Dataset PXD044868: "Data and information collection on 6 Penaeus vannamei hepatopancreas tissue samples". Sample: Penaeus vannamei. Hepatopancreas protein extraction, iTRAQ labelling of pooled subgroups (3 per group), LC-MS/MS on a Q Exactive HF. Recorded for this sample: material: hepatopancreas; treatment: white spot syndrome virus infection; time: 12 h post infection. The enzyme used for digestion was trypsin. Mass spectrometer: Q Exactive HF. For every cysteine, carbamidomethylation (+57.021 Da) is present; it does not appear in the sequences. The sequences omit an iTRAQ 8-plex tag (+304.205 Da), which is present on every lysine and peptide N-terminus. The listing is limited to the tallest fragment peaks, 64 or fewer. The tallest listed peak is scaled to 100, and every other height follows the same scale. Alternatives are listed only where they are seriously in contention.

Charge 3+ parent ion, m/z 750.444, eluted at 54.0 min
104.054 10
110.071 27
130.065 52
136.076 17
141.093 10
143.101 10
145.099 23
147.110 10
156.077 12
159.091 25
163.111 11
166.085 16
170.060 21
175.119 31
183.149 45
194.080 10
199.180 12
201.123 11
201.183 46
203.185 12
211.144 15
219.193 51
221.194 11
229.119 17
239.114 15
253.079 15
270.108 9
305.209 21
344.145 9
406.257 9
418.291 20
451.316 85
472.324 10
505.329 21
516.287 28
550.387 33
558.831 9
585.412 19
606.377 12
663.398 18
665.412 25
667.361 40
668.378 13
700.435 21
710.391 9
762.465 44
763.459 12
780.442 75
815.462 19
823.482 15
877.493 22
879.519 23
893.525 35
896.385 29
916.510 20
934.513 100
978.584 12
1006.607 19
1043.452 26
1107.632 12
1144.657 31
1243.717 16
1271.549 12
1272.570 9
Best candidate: TVTGVN[Deamidated]GPLVILDDVK
Est. probability: 99%
Modified residues: deamidation on N6
Elemental formula: C87[13C]14H173N23[15N]2O31
Share of listed intensity explained: 40%
Bonds covered: 14 of 15
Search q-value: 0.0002
From protein: Vacuolar ATP synthase subunit B K form (C7M84_017243, A0A423SKV8)
Protein positions: 27-42
Taxon: Penaeus vannamei
Observed mass: 2248.310 Da
Stretches of unproven order: P8-L9
Peaks accounted for: internal N[Deamidated]GP at 270.108 | internal LDD at 344.145 | b1 at 406.257 | y1 at 451.316 | b2 at 505.329 | y2 at 550.387 | b3 at 606.377 | b4 at 663.398 | y3 at 665.412 | b5 at 762.465 | y4 at 780.442 | b6 at 877.493 | y5 at 893.525 | b7-H2O at 916.510 | b7 at 934.513 | y6 at 1006.607 | b9 at 1144.657 | b10 at 1243.717